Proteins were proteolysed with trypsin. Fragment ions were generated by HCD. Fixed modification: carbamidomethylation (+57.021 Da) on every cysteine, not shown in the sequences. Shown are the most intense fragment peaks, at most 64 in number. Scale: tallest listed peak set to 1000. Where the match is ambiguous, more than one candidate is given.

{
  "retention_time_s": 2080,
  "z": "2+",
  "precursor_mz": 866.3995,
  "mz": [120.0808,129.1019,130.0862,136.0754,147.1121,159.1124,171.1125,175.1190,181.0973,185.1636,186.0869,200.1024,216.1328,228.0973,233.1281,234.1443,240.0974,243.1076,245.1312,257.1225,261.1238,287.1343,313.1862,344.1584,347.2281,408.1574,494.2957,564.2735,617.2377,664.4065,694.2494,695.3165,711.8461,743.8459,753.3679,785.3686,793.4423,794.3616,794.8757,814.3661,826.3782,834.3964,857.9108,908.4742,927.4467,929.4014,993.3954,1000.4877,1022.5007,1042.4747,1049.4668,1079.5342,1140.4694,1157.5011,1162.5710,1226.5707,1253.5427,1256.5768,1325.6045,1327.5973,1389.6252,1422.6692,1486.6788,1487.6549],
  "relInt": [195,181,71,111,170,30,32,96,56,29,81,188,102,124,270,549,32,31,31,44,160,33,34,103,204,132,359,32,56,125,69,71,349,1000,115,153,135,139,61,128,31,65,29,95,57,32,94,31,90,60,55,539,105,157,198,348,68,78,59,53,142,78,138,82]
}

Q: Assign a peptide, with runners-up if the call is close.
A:
1. GSTPYM[Oxidation]GNDEGIFISK | 99%

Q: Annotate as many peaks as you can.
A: imm. F (120.0808); y1-H2O (129.1019); y1-NH3 (130.0862); imm. Y (136.0754); y1 (147.1121); internal GI (171.1125); y2-H2O (216.1328); b3-H2O (228.0973); internal PY-CO (233.1281); y2 (234.1443); internal PY (261.1238); y3 (347.2281); internal PYM[Oxidation] (408.1574); y4 (494.2957); y6 (664.4065); internal PYM[Oxidation]GND (694.2494); y12(2+) (695.3165); y13-CH4SO(2+) (711.8461); y13(2+) (743.8459); y14-H2O(2+) (785.3686); y7 (793.4423); y14(2+) (794.3616); p-CH4SO(2+) (834.3964); y8 (908.4742); y9 (1022.5007); y10 (1079.5342); y11-CH4SO (1162.5710); y11 (1226.5707); y12 (1389.6252); y13 (1486.6788)

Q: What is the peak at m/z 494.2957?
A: Ion: y4. m/z: 494.2957. Corresponds to the last 4 residues (FISK), charge 1+.

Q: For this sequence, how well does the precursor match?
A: By calculation the m/z is 866.3984, which means an error of +1.3 ppm.

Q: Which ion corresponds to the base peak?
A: The ion y13(2+) accounts for m/z 743.8459: the last 13 residues (PYMGNDEGIFISK), charge 2+.